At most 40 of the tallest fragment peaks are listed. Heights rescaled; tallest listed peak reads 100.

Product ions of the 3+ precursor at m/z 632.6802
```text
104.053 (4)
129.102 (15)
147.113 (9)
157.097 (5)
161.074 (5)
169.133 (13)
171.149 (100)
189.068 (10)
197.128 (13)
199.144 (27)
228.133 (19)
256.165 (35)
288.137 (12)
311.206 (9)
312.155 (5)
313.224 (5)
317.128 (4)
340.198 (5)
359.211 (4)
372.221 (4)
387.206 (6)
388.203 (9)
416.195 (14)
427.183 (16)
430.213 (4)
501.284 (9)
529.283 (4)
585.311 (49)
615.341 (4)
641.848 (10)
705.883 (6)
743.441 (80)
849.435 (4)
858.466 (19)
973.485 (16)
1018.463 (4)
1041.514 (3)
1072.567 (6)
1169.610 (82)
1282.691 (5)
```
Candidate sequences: {"VVGMVGALPVDDPTLREK": "99%"}
Elemental formula: C83H142N22O26S
Monoisotopic mass: 1895.0186 Da
Error: +0.1 ppm
Intensity explained: 89%
Bonds covered: 11 of 17
From protein: N-acetyltransferase 8 (NAT8, Q9UHE5)
Species: Homo sapiens
Measured neutral mass: 1895.019 Da
Stretches of unproven order: G6-A7, P13-E17
Assigned peaks: {"104.053": "M immonium", "129.102": "y1-H2O", "147.113": "y1", "157.097": "VG internal", "161.074": "GM-CO internal", "169.133": "PV-CO internal", "171.149": "a2", "189.068": "GM internal", "197.128": "PV internal", "199.144": "b2", "228.133": "VGA internal", "256.165": "b3", "288.137": "VGM internal", "312.155": "PVD internal", "359.211": "a4", "372.221": "y6²⁺", "387.206": "b4", "427.183": "PVDD internal", "585.311": "y10²⁺", "641.848": "y11²⁺", "705.883": "y13²⁺", "743.441": "y6", "849.435": "y16²⁺", "858.466": "y7", "973.485": "y8", "1072.567": "y9", "1169.610": "y10", "1282.691": "y11"}

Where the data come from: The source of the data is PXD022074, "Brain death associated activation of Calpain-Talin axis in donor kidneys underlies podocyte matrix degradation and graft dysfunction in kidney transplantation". Sample from Homo sapiens. Conditions of this sample: run type: fraction series; material: kidney cortex biopsy, pooled; fraction: gel slice 20. Digestion of the proteins employed trypsin. Recorded on Q Exactive HF.